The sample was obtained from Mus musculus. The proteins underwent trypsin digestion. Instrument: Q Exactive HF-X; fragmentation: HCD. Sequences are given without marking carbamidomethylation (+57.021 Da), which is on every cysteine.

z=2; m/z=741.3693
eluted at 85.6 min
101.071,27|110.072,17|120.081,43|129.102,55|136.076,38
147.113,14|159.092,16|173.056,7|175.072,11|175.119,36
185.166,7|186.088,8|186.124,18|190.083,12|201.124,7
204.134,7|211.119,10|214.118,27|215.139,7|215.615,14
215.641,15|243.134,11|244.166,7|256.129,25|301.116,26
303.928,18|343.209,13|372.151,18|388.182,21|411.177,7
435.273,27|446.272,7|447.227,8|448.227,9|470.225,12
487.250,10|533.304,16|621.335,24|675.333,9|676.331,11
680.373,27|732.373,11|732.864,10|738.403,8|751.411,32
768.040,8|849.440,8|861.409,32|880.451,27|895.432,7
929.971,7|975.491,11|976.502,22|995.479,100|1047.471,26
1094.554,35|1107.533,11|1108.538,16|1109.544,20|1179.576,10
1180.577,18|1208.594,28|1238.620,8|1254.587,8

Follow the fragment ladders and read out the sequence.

Precursor m/z = 741.3693, charge = 2+, neutral mass = 1480.724 Da.

y series | from C-terminus | start H2O + H+ (19.018):
y1 175.119: +156.101 = R
y? 446.272: +271.153 = unidentified residues
y? 533.304: +87.032 = S
y? 680.373: +147.069 = F
y? 751.411: +71.038 = A
y? 880.451: +129.040 = E
y? 995.479: +115.028 = D
y? 1094.554: +99.075 = V
y? 1208.594: +114.040 = N
The last y ion falls 273.14 short of MH+, which corresponds to unidentified residues

From the N-terminus, the b series, with one proton (1.007) as its origin:
b2 175.072: +174.065 = maybe S + S
b4 388.182: +213.110 = a mass that would fit G + R, or N + V
b5 487.250: +99.068 = V

The complement of y 1208.594 lies 99.07 from b 175.072: V

Combined: <gap 174.065>VNVDEAFS<gap 271.153>R. These steps give only the mass of each gap.

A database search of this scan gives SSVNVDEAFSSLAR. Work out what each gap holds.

SS accounts for the 174.065 gap (calc. 174.064).
SLA accounts for the 271.153 gap (calc. 271.153).
Total: 1480.716 Da calculated, 1480.724 Da from the precursor.

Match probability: 99%
Peak assignments: 995.479 (y9); 120.081 (immonium F); 175.119 (y1); 1094.554 (y10); 751.411 (y7); 1208.594 (y11); 880.451 (y8); 680.373 (y6); 256.129 (b3-H2O); 388.182 (b4); 533.304 (y5); 470.225 (b5-NH3); 175.072 (b2); 487.250 (b5); 446.272 (y4)